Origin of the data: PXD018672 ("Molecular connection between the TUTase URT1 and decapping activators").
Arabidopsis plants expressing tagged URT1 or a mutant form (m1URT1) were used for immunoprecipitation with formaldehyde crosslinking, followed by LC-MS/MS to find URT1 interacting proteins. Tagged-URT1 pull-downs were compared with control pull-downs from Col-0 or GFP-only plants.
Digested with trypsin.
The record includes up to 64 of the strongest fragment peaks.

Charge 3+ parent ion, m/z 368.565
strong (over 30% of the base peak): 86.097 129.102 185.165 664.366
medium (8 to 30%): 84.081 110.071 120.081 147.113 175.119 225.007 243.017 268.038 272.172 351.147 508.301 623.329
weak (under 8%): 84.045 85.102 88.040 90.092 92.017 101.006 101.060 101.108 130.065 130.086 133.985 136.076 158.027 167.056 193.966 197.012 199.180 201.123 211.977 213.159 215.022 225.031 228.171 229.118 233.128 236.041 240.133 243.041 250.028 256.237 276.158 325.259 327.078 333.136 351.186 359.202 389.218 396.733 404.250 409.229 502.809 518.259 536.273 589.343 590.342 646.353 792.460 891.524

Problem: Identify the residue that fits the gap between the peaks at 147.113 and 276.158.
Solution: The step is 129.045; glutamate (E) has residue mass 129.043 and matches it.

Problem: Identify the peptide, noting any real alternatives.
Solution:
1. VLVKPYKEK 0.99

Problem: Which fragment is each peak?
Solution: 147.113 -> y_1; 276.158 -> y_2; 404.250 -> y_3; 664.366 -> y_5; 792.460 -> y_6; 396.733 -> y_6²⁺; 891.524 -> y_7; 502.809 -> y_8²⁺; 213.159 -> b_2; 129.102 -> y_1-H2O; 130.086 -> y_1-NH3; 646.353 -> y_5-H2O; 185.165 -> a_2; 389.218 -> int KPY; 518.259 -> int PYKE; 84.045 -> immonium E-H2O; 84.081 -> immonium K-NH3; 86.097 -> immonium L/I; 101.108 -> immonium K; 136.076 -> immonium Y

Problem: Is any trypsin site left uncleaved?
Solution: The peptide has 1, after K7.

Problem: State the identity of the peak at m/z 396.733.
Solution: m/z 396.733 is assigned as y_6²⁺, that is, the last 6 residues (KPYKEK), charge 2+.

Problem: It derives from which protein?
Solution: Zinc finger CCCH domain-containing protein 46 (At3g51950, Q9SV09), residues 326 to 334; the same sequence is also encoded elsewhere (other genes: 21).

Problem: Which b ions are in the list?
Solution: b2.